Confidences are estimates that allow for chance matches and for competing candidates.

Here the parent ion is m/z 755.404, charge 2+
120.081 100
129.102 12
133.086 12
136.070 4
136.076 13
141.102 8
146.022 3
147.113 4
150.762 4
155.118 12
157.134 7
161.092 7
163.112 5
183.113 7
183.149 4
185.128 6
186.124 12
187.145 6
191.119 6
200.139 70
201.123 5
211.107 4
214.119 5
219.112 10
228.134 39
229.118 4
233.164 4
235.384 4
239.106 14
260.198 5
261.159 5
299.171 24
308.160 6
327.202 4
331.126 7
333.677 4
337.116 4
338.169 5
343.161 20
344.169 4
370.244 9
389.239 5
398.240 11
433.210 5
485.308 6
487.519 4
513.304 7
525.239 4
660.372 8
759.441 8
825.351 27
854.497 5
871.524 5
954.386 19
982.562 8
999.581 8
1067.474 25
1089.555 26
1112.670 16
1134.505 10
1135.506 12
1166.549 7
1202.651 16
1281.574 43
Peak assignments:
161.092: y2 +AA
308.160: y3 +F
513.304: b5
660.372: b6 +F
759.441: b7 +V
1089.555: b11
1202.651: b12 +L
485.308: a5
331.126: internal GTGD
433.210: internal DAVF
120.081: imm. F
Possible peptides:
* KVDAVFVGTGDLFAA (medium, 80%)
* none of these (very low, 20%)
Precursor neutral mass: 1508.793 Da

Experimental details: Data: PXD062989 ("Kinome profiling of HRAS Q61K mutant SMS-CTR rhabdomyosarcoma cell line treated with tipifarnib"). Sample origin: Homo sapiens. Proteins were proteolysed with trypsin. Acquired on Q Exactive HF with HCD.